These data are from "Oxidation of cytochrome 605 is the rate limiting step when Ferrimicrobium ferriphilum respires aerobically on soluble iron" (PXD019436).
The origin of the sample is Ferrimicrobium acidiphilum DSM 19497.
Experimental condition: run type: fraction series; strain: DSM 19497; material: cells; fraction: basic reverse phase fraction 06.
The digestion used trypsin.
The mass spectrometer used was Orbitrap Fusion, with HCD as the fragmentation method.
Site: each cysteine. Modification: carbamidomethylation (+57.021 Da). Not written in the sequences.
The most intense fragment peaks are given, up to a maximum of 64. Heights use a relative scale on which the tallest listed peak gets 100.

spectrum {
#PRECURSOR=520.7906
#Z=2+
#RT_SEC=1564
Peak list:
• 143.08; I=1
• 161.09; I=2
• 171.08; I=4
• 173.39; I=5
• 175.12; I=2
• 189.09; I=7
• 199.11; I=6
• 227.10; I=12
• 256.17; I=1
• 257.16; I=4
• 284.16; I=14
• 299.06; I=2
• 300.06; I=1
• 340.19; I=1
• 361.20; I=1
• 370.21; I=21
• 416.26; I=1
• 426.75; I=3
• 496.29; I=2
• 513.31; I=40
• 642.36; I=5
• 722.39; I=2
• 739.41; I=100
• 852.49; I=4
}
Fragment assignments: y1 +R = 175.12, y4 +AGL = 416.26, y5 +P = 513.31, y5++ = 257.16, y6 +E = 642.36, y7 +P = 739.41, y7++ = 370.21, y8 +I = 852.49, y8++ = 426.75, b2 +ST = 189.09, y5-NH3 = 496.29, y7-NH3 = 722.39, y7-H2O++ = 361.20, b2-H2O = 171.08, b3-H2O = 284.16, a2 = 161.09, PE-CO internal = 199.11, PE internal = 227.10, IPE internal = 340.19
Best hit: STIPEPAGLR
Assignment confidence: 99%
Formula: C45H77N13O15; Mass error: +0.4 ppm; Explained intensity: 96%; Backbone bonds with an ion: 6 of 9; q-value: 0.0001; Protein: Aspartate--tRNA(Asp/Asn) ligase (aspS, A0A0D8FR63); Position in protein: 8-17; Protein's organism: Ferrimicrobium acidiphilum; Measured neutral mass: 1039.567 Da; Order not shown by the fragments: S1-T2, A7-L9